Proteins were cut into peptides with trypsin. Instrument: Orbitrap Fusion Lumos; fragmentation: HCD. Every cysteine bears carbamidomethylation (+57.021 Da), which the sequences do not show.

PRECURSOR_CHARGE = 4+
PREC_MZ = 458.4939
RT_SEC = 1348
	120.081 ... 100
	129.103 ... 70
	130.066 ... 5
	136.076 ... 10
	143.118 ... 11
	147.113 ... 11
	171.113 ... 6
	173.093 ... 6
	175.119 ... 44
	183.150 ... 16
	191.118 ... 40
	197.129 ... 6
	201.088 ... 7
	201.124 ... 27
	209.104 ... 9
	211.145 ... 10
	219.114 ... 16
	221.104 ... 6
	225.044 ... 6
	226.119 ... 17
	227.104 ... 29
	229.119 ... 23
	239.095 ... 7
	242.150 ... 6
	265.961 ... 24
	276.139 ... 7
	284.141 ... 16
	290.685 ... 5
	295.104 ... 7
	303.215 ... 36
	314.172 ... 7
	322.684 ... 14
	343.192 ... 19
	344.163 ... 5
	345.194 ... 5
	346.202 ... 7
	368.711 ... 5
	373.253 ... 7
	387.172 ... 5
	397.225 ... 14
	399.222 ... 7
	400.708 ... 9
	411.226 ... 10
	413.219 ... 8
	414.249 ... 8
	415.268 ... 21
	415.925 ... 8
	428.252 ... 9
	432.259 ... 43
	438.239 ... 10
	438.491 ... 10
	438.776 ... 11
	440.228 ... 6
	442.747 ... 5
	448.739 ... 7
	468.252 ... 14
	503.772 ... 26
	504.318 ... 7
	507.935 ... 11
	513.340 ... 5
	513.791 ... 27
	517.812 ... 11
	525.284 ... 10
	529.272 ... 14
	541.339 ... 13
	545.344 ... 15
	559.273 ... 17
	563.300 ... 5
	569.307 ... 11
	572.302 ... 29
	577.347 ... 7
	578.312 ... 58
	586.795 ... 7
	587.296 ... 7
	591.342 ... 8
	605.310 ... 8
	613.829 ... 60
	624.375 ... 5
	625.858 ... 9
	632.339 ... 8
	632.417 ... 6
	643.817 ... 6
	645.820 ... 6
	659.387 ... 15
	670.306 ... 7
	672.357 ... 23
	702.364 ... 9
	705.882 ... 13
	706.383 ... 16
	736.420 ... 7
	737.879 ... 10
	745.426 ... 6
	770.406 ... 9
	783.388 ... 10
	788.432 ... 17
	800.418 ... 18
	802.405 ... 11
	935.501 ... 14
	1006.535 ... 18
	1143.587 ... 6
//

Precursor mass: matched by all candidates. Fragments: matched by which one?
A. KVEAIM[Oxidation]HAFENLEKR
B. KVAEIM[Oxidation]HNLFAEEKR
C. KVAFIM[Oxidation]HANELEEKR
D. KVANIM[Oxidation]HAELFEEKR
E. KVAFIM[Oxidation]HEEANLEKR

KVEAIM[Oxidation]HAFENLEKR, candidate A. Ion types: b and y; matched: 22 for A, 14 for B, 5 for C, 5 for D and 9 for E.

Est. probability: 0.99
Identified fragments: {"120.08": "F immonium", "175.12": "y1+", "432.26": "y3+", "303.22": "y2+", "572.30": "y9++", "503.77": "y8++", "1006.54": "y8+", "788.43": "y6+", "706.38": "y12-CH4SO++ iso1", "545.34": "y4+", "659.39": "y5+", "935.50": "y7+", "468.25": "y7++", "705.88": "y12-CH4SO++", "541.34": "b5+", "802.41": "y13++", "411.23": "b4-NH3+", "211.15": "b2-NH3+", "737.88": "y12++", "770.41": "y13-CH4SO++", "428.25": "b4+", "702.36": "y11++", "414.25": "y3-H2O+", "413.22": "b7++", "587.30": "b10++ iso1", "448.74": "b8++", "586.80": "b10++", "314.17": "EAI internal", "645.82": "y10++", "440.23": "b8-NH3++", "1143.59": "y9+", "643.82": "b11++", "513.34": "a5+", "563.30": "y9-H2O++", "624.38": "b6-CH4SO+"}